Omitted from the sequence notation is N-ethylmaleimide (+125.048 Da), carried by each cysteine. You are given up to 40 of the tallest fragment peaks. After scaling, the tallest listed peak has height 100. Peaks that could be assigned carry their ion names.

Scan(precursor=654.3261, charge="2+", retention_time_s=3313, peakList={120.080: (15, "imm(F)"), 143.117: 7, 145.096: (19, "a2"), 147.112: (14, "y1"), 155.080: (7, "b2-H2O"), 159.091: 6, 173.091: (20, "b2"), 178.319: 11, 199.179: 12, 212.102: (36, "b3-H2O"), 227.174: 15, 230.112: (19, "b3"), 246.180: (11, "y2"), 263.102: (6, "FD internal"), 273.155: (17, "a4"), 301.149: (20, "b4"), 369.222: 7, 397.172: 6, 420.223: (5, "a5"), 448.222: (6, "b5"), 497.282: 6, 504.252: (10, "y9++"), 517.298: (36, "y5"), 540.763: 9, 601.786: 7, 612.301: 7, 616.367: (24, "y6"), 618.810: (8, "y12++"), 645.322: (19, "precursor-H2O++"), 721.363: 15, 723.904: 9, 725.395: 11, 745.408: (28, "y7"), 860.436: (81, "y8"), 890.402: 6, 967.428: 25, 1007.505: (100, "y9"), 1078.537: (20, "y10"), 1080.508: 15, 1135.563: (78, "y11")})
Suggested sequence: ATGAFDEVGDVVK
Match probability: 99%
Modifications: none; Bond coverage: 10 of 12; Observed mass: 1306.638 Da

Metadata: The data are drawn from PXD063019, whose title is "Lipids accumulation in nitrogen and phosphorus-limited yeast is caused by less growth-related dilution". Species in the dataset: Yarrowia lipolytica and Rhodotorula toruloides. Sample details: strain: IFO0880; material: cells; method: label-free data-dependent acquisition, Orbitrap Fusion Lumos. The proteins had been digested by trypsin. Fragmented by HCD.